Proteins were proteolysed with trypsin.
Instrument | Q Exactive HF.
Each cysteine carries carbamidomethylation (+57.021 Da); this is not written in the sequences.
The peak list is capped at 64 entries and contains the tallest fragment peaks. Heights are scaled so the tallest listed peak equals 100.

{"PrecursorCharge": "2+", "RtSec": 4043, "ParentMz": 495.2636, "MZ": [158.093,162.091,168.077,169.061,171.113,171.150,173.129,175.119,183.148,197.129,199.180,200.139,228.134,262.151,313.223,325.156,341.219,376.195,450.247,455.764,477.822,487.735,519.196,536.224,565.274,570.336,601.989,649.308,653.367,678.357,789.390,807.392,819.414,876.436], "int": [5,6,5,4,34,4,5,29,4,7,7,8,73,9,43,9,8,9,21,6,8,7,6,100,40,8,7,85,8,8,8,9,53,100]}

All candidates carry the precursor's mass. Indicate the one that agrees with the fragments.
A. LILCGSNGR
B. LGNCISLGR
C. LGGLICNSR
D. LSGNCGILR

The answer is LGGLICNSR, option C. Matched fragment ions of the b and y series: 2 for A, 4 for B, 11 for C and 3 for D.

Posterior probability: 0.99
Fragment matches: 158.093 is y(1)-NH3, 171.113 is b(2), 175.119 is y(1), 200.139 is a(3), 228.134 is b(3), 262.151 is y(2), 313.223 is a(4), 325.156 is y(5)++, 341.219 is b(4), 376.195 is y(3), 519.196 is y(4)-NH3, 536.224 is y(4), 649.308 is y(5), 819.414 is y(7), 876.436 is y(8)